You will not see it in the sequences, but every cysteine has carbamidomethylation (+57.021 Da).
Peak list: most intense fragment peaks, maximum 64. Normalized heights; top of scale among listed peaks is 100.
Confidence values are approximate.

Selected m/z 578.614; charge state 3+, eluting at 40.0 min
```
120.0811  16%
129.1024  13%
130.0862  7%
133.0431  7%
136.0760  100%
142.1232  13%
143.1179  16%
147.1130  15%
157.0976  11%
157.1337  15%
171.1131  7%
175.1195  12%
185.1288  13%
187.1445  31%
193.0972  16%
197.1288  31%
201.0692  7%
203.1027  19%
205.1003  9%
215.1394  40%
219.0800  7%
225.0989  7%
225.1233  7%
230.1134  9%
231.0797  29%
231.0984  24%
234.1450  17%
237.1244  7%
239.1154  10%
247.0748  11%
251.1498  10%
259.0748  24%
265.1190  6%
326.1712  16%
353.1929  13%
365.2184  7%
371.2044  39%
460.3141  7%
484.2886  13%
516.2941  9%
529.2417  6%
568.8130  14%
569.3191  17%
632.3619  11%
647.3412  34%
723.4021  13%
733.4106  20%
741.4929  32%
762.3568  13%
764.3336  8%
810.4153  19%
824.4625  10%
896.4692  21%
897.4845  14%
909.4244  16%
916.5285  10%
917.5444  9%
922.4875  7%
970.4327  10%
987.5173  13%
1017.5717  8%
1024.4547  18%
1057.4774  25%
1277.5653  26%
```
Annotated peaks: y1 +K at 147.11, y2 +S at 234.15, y3 +H at 371.20, y4 +I at 484.29, y6 +YY at 810.42, y8 +SC at 1057.48, y8 2+ at 529.24, y10 +GY at 1277.57, b2 +IT at 215.14, y1-H2O at 129.10, y1-NH3 at 130.09, y3-H2O at 353.19, b2-H2O at 197.13, b3-H2O at 326.17, a2 at 187.14, int(IG-CO) at 143.12, int(IG) at 171.11, int(TE-CO) at 203.10, int(HS) at 225.10, int(TE) at 231.10, int(IH) at 251.15, imm(C(cam)) at 133.04, imm(Y) at 136.08
Likeliest peptide: ITEIGYSCYYIHSK
ID confidence: firm, 99%
PTMs: only the fixed ones; Formula: C79H116N18O24S; Theoretical neutral mass: 1732.8131 Da; Matched intensity: 48%; Backbone bonds with an ion: 8 of 13; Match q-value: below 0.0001; Precursor neutral mass: 1732.820 Da; Order taken from the database: I1-T2, E3-I4, G5-Y6, S7-C8

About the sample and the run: Cleaved with trypsin. Fragmentation used: HCD.